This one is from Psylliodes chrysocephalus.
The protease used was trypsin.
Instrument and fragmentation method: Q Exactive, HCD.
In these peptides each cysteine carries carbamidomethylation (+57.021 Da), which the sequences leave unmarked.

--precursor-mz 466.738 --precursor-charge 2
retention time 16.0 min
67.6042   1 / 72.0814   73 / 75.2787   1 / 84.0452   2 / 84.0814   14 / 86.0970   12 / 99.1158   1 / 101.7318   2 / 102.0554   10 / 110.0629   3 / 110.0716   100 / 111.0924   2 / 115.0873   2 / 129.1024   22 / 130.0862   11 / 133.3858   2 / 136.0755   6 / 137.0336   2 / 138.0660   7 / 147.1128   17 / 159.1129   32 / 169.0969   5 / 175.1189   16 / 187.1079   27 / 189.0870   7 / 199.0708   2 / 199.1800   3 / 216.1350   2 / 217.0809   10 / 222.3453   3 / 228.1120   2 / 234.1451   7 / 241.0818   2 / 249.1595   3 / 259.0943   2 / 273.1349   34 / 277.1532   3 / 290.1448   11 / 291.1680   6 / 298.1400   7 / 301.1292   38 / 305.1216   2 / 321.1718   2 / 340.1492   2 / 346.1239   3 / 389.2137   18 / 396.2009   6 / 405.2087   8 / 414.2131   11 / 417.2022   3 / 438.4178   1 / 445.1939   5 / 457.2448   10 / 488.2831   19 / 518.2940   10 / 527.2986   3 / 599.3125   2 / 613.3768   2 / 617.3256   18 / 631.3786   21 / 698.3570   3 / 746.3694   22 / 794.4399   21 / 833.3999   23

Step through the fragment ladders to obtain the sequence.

The precursor at m/z 466.738 with charge 2+ has a neutral mass of 931.461 Da.

In the y series, reading runs from the C-terminus and begins at water plus a proton (19.018):
y1 175.1189: +156.1011 = R
y2 290.1448: +115.0259 = D
y3 389.2137: +99.0689 = V
y4 488.2831: +99.0694 = V
y5 617.3256: +129.0425 = E
y6 746.3694: +129.0438 = E
y7 833.3999: +87.0305 = S
The whole peptide (MH+) lies 99.07 above the last y ion, matching V

b ladder from the N-terminus, baseline proton = 1.007:
b2 187.1079: +186.1006 = a gap that could be S + V
b4 445.1939: +258.0860 = perhaps E + E

The matched peptide is VSEEVVDR, calculated mass 931.461 Da.

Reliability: high, 99%
Peak annotations:
175.1189 → y1
290.1448 → y2
389.2137 → y3
488.2831 → y4
617.3256 → y5
746.3694 → y6
833.3999 → y7
417.2022 → y7++
187.1079 → b2
445.1939 → b4
599.3125 → y5-H2O
169.0969 → b2-H2O
298.1400 → b3-H2O
159.1129 → a2
346.1239 → internal SEE
72.0814 → imm. V
84.0452 → imm. E-H2O
102.0554 → imm. E